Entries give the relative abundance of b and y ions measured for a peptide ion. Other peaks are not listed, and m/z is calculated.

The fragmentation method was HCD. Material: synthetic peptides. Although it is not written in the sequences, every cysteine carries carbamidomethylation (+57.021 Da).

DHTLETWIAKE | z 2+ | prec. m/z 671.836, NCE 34
148.06/3 <y1>
253.09/100 <b2>
276.16/44 <y2>
347.19/28 <y3>
354.14/26 <b3>
442.20/2 <b7^2+>
460.28/7 <y4>
467.22/7 <b4>
498.74/1 <b8^2+>
534.26/1 <b9^2+>
596.27/11 <b5>
598.31/1 <b10^2+>
614.32/3 <y10^2+>
646.36/3 <y5>
697.32/12 <b6>
747.40/4 <y6>
876.45/3 <y7>
883.39/9 <b7>
989.53/5 <y8>
996.48/5 <b8>
1067.52/3 <b9>
1090.58/7 <y9>

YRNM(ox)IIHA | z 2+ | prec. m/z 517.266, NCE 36
227.11/100 <y2>
291.13/20 <b4^2+>
320.17/5 <b2>
340.20/6 <y3>
347.67/5 <b5^2+>
404.21/1 <b6^2+>
434.21/11 <b3>
453.28/1 <y4>
472.74/4 <b7^2+>
581.25/36 <b4>
694.33/47 <b5>
714.36/2 <y6>
807.42/49 <b6>

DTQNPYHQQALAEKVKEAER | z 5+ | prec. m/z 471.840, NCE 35
175.12/62 <y1>
217.08/26 <b2>
304.16/10 <y2>
316.67/9 <y5^2+>
330.19/1 <y8^3+>
345.14/3 <b3>
353.86/5 <y9^3+>
366.21/11 <y6^2+>
375.20/22 <y3>
391.56/8 <y10^3+>
430.25/34 <y7^2+>
459.18/3 <b4>
492.71/3 <b8^2+>
494.77/23 <y8^2+>
504.24/39 <y4>
530.29/100 <y9^2+>
542.26/4 <b14^3+>
546.30/33 <y14^3+>
586.84/47 <y10^2+>
600.65/16 <y15^3+>
622.35/29 <y11^2+>
632.34/50 <y5>
633.00/27 <y16^3+>
671.02/3 <y17^3+>
686.38/9 <y12^2+>
731.40/29 <y6>
750.41/9 <y13^2+>
818.94/8 <y14^2+>
859.50/7 <y7>
988.54/4 <y8>
1059.58/4 <y9>